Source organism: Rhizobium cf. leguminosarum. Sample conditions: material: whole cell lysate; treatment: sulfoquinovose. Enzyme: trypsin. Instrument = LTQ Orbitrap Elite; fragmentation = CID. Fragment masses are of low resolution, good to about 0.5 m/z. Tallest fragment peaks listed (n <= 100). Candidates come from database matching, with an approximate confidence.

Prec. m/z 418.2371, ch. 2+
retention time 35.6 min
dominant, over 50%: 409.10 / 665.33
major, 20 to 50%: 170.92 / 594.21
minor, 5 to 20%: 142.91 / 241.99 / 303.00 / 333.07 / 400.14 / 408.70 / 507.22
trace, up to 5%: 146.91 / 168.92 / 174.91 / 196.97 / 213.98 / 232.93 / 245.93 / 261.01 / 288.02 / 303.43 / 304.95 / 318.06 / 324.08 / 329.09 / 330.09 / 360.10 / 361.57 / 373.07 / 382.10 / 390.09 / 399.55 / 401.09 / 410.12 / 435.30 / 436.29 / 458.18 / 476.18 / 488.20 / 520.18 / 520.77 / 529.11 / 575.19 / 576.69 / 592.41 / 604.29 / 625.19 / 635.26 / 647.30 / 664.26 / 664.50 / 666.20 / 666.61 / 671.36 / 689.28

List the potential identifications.
* GLASFGGVK (prob. 99%)

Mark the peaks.
142.91,a_2
146.91,y_1
170.92,b_2
213.98,a_3
241.99,b_3
303.00,y_3
329.09,b_4
333.07,y_7^2
360.10,y_4
409.10,precursor-H2O^2
476.18,b_5
507.22,y_5
594.21,y_6
647.30,y_7-H2O
665.33,y_7
666.20,y_7 isotope
689.28,b_8

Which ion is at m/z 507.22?
The identity of the m/z 507.22 peak is y_5: the last 5 residues (FGGVK), charge 1+.